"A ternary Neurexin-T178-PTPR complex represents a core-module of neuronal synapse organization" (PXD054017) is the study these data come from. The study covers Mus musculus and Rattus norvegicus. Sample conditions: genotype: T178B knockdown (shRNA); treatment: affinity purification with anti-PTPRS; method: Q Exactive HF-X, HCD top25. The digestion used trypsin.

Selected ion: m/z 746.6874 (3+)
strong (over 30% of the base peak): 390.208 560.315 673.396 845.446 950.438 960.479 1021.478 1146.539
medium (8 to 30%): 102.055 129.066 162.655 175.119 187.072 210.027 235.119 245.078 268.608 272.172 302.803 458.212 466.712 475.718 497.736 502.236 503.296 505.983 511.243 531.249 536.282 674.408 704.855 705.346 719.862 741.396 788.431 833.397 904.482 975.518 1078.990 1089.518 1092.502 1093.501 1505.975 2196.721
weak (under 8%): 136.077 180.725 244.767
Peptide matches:
* STPHLDGAGGGAAGEDGDLGLGSAR 99%
PTMs: none
Elemental formula: C90H144N30O37
Mass error: +4.2 ppm
Share of listed intensity explained: 73%
Order not shown by the fragments: S1-L5, D6-G11, G22-A24
Peak identities: imm(E) at 102.06; GA internal at 129.07; y1 at 175.12; GE internal at 187.07; PH internal at 235.12; ED internal at 245.08; y4 at 390.21; b11-H2O++ at 466.71; b11++ at 475.72; b12-H2O++ at 502.24; y5 at 503.30; b12++ at 511.24; b5 at 536.28; y6 at 560.32; y7 at 673.40; y8 at 788.43; y9 at 845.45; b11 at 950.44; y10 at 960.48; b12 at 1021.48; y11 at 1089.52; b13 at 1092.50; b13 iso1 at 1093.50; y12 at 1146.54